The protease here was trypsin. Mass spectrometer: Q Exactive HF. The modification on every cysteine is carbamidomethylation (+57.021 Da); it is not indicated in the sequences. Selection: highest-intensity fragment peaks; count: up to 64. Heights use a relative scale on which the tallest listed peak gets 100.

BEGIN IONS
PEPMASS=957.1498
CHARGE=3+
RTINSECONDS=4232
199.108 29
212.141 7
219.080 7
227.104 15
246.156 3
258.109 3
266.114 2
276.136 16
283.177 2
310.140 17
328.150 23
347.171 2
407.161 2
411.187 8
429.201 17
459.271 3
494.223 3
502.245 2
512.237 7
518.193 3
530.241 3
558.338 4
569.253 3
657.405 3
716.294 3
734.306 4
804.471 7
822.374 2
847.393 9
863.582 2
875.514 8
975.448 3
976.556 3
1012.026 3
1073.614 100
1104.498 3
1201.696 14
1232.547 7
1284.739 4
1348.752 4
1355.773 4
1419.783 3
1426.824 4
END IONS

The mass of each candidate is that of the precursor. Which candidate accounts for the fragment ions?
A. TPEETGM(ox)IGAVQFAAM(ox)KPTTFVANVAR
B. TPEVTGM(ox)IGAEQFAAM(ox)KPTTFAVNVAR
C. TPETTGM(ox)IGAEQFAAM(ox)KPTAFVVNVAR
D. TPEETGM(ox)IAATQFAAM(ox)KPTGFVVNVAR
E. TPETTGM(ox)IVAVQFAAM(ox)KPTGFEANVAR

Candidate C: TPETTGM(ox)IGAEQFAAM(ox)KPTAFVVNVAR. The b and y ions that match come to 4 for A, 5 for B, 21 for C, 7 for D and 9 for E.

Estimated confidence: 99%
Annotated peaks: b2 (199.108); AM(ox) internal (219.080); PE internal (227.104); y2 (246.156); EQ internal (258.109); QF internal (276.136); b3-H2O (310.140); b3 (328.150); QFA internal (347.171); TTGM(ox) internal (407.161); b4-H2O (411.187); b4 (429.201); y4 (459.271); b5-H2O (512.237); b5 (530.241); y5 (558.338); b6-H2O (569.253); y6 (657.405); b7-H2O (716.294); b7 (734.306); y7 (804.471); b8 (847.393); y8 (875.514); b10 (975.448); y9 (976.556); y19^2 (1012.026); y10 (1073.614); b11 (1104.498); y11 (1201.696); b12 (1232.547); y12-CH4SO (1284.739); y12 (1348.752); y13 (1419.783); y14-CH4SO (1426.824)